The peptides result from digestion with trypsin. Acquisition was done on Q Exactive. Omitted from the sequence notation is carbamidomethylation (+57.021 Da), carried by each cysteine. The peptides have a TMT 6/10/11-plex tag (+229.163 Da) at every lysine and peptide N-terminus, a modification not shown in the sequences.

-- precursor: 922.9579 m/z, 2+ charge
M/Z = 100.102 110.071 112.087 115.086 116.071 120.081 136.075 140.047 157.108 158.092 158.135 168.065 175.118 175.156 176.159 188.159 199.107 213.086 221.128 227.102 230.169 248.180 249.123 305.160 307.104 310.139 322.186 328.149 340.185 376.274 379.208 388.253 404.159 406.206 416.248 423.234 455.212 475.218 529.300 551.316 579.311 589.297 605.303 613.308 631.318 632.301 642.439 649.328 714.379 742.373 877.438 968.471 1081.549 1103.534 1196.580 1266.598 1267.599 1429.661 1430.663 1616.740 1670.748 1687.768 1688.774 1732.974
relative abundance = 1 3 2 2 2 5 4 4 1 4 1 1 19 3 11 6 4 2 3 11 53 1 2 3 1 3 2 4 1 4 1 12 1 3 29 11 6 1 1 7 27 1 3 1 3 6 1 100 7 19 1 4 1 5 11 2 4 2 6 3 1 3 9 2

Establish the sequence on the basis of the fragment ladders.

Precursor m/z 922.9579 at 2+ works out to 1843.901 Da neutral mass.

Beginning at water plus a proton (19.018), read the y ions from the C-terminus:
y1 175.118: +156.100 = R
y2 322.186: +147.068 = F
y3 423.234: +101.048 = T
y5 649.328: +226.094 = a gap that may be E + P (this step gives no order)
y7 877.438: +228.110 = a gap that may be D + L/I, or E + V, or M + P (this step gives no order)
y9 1103.534: +226.096 = a gap that may be E + P (this step gives no order)
y10 1266.598: +163.064 = Y
y11 1429.661: +163.063 = Y
Delta mass, final y ion to intact peptide (MH+): 415.25 = W with the terminal +229.16

b series | from N-terminus | start H+ (1.007):
b1 416.248: +415.241 = W with the terminal +229.16
b2 579.311: +163.063 = Y
b3 742.373: +163.062 = Y
b5 968.471: +226.098 = a gap that may be E + P (this step gives no order)
b6 1081.549: +113.078 = L/I
b7 1196.580: +115.031 = D

These steps get as far as WYY{226.098}LD{226.094}TFR, leaving the gaps open. I and L are not distinguished.

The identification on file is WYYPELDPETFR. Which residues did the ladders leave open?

Gap 226.098 -> PE (226.095)
Gap 226.094 -> PE (226.095)
Peptide mass: 1843.898 Da (calculated).

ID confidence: firm
Explained peaks:
y5	649.33
whole tag	230.17
b1	416.25
b2	579.31
b3	742.37
y1	175.12
a1	388.25
int(PE)	227.10
b7	1196.58
y3	423.23
a3	714.38
a2	551.32
int(PELD)	455.21
y5-NH3	632.30
y9	1103.53
immonium F	120.08
int(PET)	328.15
int(PE-CO)	199.11
b5	968.47
immonium Y	136.08
y1-NH3	158.09
int(TF-CO)	221.13
y5-H2O	631.32
int(PET-H2O)	310.14
y3-NH3	406.21
y2-NH3	305.16
int(TF)	249.12
y2	322.19
immonium R-NH3	112.09
y10	1266.60
y11	1429.66
int(DP)	213.09
y1-H2O	157.11
int(PETF)	475.22
b6	1081.55
int(PEL)	340.19
y7	877.44